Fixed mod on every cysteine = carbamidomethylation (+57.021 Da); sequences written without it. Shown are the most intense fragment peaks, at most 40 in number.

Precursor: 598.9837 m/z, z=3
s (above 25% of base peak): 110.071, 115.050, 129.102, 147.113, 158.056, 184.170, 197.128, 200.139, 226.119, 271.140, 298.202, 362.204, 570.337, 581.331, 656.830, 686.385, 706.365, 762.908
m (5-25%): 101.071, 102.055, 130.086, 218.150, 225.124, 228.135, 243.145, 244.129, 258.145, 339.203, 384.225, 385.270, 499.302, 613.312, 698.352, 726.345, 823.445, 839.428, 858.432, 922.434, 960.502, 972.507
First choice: [Acetyl]-N[Deamidated]IIVSHQHHPNISQK (prob. 0.90)
Mods: acetylation on the N-terminus and deamidation on N1
Explained intensity: 41%
Bonds covered: 9 of 14
Precursor neutral mass: 1793.929 Da
Stretches of unproven order: N1-I2, H6-Q7, P10-I12, S13-Q14
Matched peaks:
imm(Q) 101.071
imm(H) 110.071
y1-H2O 129.102
y1-NH3 130.086
y1 147.113
y2-NH3 258.145
y3 362.204
y10 2+ 613.312
y11 2+ 656.830
y6 686.385
y12 2+ 706.365
y13 2+ 762.908
y7 823.445
y8 960.502

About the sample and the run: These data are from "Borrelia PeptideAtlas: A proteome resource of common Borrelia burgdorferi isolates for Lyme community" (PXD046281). organism=Borreliella burgdorferi. The sample: run type: fraction series; strain: B31-5A4; extract: total proteome, high pH reversed-phase fractionation; fraction: fraction 7.